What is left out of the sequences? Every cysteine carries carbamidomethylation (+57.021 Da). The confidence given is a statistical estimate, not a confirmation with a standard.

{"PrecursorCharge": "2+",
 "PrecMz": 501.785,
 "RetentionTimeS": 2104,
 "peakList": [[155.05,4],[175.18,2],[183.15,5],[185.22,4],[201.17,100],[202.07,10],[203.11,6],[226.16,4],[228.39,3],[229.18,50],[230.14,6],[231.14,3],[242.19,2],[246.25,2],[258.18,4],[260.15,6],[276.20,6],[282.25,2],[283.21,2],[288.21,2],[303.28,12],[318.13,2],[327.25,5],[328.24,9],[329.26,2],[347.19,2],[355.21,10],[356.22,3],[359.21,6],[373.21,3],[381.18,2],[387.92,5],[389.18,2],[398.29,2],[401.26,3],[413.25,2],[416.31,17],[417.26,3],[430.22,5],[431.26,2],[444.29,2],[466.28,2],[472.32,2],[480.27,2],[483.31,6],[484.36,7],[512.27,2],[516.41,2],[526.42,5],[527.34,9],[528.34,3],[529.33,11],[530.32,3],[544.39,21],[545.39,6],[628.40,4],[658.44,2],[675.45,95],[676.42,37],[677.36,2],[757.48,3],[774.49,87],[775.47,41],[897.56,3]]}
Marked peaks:
y2	246.25
y3	303.28
y4	416.31
y5	544.39
y6	675.45
y7	774.49
y8^2	444.29
b2	229.18
b3	328.24
y4-H2O	398.29
y5-H2O	526.42
y5-NH3	527.34
a2	201.17
y4 iso1	417.26
y5-NH3 iso1	528.34
y5 iso1	545.39
y6 iso1	676.42
y7 iso1	775.47
Suggested sequence: DLVMQLGVK (0.99)
Molecular formula: C44H79N11O13S
Share of listed intensity explained: 74%
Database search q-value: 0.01
Observed mass: 1001.555 Da
Stretches of unproven order: V8-K9

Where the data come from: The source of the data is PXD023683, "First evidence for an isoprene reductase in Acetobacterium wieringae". The sample: organism: enrichment culture (Acetobacterium wieringae and Comamonas sp.); material: cells; medium: H2/bicarbonate minimal medium; treatment: isoprene; time: 10 days. Enzyme used for proteolysis: trypsin. The instrument in this experiment was Orbitrap Fusion Lumos; ions were fragmented by HCD. Fragment masses are of low resolution, good to about 0.5 m/z.